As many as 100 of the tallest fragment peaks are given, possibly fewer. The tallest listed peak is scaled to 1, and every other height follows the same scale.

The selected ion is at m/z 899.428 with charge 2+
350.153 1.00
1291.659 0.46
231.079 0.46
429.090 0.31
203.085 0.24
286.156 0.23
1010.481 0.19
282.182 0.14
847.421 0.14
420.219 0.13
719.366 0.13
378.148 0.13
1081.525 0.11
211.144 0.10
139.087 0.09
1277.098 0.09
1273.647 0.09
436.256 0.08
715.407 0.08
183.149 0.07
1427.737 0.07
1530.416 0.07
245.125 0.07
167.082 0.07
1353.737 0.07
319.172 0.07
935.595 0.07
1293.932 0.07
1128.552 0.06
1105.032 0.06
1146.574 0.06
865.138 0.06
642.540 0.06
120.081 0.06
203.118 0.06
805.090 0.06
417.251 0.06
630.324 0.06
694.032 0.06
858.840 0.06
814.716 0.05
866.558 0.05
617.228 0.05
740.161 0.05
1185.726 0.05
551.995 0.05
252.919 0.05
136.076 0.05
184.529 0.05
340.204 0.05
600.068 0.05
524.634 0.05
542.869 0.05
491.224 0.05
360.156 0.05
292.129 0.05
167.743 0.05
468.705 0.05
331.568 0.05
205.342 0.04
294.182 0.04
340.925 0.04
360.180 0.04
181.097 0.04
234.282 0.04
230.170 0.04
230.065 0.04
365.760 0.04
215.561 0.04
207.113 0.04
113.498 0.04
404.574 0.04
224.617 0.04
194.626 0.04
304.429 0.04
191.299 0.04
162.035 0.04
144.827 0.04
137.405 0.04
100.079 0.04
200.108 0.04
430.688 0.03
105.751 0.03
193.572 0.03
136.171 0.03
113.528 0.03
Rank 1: (ac)-MGFEPLAYQGLETGSR
Confidence: 99%
Could also be: -
Mods: acetylation on the N-terminus
Chemical formula: C79H120N20O26S
Monoisotopic mass: 1796.8403 Da
Cleavages seen: 9 of 15
Precursor neutral mass: 1796.841 Da
Residues the ladder does not order: M1-G2, P5-L6, G10-E12, G14-R16
Peak labels:
120.081 → immonium F
136.076 → immonium Y
183.149 → internal-PL-28
203.085 → a2
211.144 → internal-PL
231.079 → b2
245.125 → y2-17
282.182 → internal-PLA
292.129 → internal-YQ
319.172 → y3
350.153 → a3
378.148 → b3
420.219 → y4
630.324 → internal-PLAYQG
719.366 → y7
847.421 → y8
1010.481 → y9
1081.525 → y10
1273.647 → y12-18
1291.659 → y12

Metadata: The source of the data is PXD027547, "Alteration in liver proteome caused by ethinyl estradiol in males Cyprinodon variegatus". The analysed material came from Cyprinodon variegatus. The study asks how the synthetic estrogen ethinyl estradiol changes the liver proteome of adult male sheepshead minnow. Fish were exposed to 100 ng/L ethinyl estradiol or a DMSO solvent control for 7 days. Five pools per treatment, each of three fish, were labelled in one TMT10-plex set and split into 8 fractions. Conditions of this sample: run type: fraction series; material: liver; sex: male; TMT mix: 5 ethinyl estradiol 100 ng/L pools and 5 solvent control (DMSO) pools; time: 7 days exposure. Proteolysis: trypsin. Source instrument: LTQ Orbitrap Elite.